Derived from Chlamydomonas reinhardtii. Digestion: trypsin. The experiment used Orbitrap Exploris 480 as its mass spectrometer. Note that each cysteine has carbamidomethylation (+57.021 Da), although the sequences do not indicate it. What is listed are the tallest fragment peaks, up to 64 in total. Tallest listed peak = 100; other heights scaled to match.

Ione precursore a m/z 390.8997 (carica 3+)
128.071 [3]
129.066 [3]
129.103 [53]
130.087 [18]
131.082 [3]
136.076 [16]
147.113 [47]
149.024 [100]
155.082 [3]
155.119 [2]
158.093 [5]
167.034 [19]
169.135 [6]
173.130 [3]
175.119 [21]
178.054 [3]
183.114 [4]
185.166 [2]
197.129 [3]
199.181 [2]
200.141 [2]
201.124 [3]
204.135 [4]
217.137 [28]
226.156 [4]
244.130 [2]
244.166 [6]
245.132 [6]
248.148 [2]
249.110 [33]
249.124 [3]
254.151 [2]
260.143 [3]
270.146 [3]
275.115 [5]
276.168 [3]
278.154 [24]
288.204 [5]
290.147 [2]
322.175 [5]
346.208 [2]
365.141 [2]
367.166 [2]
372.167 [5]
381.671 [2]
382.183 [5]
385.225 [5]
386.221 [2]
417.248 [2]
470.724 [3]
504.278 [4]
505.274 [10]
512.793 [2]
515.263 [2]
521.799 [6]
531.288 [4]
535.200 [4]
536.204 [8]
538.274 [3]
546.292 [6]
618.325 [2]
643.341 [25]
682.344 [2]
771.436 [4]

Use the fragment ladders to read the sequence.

The 3+ precursor ion, m/z 390.8997, has neutral mass 1169.677 Da.

y-ion ladder, read starting at the C-terminus, from H2O plus a proton (19.018):
y1 175.119: +156.101 = R
y2 288.204: +113.085 = L/I
y3 417.248: +129.044 = E
y4 546.292: +129.044 = E
y5 643.341: +97.049 = P
y6 771.436: +128.095 = K
Final y -> MH+: 399.25 = a gap (residues unknown)

Reading, N- to C-terminus: (399.25 Da)KPEELR (unresolved stretches are given as masses). L stands for leucine or isoleucine, which have the same mass.

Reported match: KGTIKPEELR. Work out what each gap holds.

399.25 = KGTI (calculated 399.248)
The peptide's calculated mass is 1169.677 Da.

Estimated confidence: 99%
Fragment matches: {"y1": 175.12, "y2": 288.20, "y3": 417.25, "y4": 546.29, "y5": 643.34, "y5^2": 322.18, "y6": 771.44, "y6^2": 386.22, "y9^2": 521.80, "y1-17": 158.09, "y9-18^2": 512.79, "b3-17": 270.15, "precursor-17^3": 385.23}